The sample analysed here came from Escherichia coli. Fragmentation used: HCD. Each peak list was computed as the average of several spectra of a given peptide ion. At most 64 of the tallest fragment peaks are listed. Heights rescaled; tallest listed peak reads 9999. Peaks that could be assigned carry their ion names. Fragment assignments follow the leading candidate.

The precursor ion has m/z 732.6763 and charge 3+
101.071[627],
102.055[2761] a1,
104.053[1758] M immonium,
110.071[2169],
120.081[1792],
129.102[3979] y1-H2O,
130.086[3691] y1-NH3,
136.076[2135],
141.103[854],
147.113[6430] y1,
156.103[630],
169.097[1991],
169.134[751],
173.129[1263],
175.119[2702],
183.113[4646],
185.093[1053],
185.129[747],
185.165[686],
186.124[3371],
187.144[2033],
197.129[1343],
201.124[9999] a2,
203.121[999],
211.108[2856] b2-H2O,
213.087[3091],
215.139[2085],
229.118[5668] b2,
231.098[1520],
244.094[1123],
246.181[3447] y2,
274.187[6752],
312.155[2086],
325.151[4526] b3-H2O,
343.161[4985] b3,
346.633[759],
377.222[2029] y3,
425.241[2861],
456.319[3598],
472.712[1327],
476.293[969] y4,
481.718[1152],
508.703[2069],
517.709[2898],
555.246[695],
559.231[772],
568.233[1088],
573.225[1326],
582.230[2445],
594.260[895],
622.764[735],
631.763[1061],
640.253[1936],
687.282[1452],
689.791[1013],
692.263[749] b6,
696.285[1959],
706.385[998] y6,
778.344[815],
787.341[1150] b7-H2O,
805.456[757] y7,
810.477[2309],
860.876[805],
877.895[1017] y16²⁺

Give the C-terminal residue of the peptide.
Lysine (K).

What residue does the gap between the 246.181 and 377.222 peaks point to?
Taking the difference yields 131.041, in agreement with methionine (M), residue mass 131.040.

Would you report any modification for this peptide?
Yes, list a potassium ion in place of a proton on D6.

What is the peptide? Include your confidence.
EVNVPDIGGDEVEVTEVMVK with a potassium ion in place of a proton (+37.956 Da); the site is not settled 0.99

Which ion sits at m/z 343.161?
The m/z 343.161 peak is b3, meaning the first 3 residues (EVN), charge 1+.

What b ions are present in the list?
b2, b3 and b6.

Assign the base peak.
At m/z 201.124: a2, corresponding to the first 2 residues (EV), charge 1+, minus CO.